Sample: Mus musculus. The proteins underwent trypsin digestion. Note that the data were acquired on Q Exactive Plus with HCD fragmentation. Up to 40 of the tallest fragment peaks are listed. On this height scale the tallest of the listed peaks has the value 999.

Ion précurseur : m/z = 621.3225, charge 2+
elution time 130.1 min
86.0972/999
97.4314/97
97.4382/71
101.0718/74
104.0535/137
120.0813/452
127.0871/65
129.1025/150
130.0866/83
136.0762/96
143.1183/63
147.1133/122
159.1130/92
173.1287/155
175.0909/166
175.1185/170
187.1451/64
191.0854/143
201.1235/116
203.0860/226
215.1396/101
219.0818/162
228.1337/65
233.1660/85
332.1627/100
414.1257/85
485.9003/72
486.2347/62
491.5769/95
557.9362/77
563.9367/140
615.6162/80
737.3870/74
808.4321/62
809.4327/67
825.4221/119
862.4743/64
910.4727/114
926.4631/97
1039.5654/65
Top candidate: MALTSLM(ox)SLMK [possible, 45%] or MALTSLMSLM(ox)K [unlikely, 30%] or M(ox)ALTSLMSLMK [unlikely, 10%]
Localization is not certain.
Protein's organism: Mus musculus | Observed mass: 1240.630 Da
Peaks accounted for (first sequence):
86.0972	imm. L/I
104.0535	imm. M
129.1025	y1-H2O
130.0866	y1-NH3
147.1133	y1
175.0909	a2
203.0860	b2
332.1627	SLM internal
486.2347	b5-H2O
825.4221	y7
862.4743	y8-CH4SO
926.4631	y8
1039.5654	y9